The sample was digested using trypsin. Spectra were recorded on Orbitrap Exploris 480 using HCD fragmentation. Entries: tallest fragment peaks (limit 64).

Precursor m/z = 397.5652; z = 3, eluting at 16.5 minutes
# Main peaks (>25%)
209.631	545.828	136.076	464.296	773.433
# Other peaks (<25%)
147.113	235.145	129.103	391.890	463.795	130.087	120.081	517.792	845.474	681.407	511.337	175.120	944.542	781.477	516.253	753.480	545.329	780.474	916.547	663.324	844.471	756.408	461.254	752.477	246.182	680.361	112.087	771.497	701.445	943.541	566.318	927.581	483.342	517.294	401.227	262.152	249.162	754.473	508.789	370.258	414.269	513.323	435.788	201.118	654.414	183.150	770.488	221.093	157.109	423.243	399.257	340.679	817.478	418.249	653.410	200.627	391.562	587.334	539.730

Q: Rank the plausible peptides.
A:
- RLGAIFDSRR 99%

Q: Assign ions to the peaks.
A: R-NH3 immonium 112.09; F immonium 120.08; y1-H2O+ 157.11; y1+ 175.12; y3-H2O++ 200.63; y3-NH3++ 201.12; y3++ 209.63; y5++ 340.68; parent-H2O+++ 391.56; parent-NH3+++ 391.89; y3-NH3+ 401.23; y3+ 418.25; y8++ 461.25; a5+ 483.34; b9++ 508.79; b5+ 511.34; y4-NH3+ 516.25; y9++ 517.79; y5-NH3+ 663.32; b7-NH3+ 756.41; b7+ 773.43

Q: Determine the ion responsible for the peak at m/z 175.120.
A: m/z 175.120 represents y1+, namely the last residue (R), charge 1+.

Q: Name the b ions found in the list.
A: b5, b7 and b9.

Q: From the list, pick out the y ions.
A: y1, y3, y5, y8 and y9.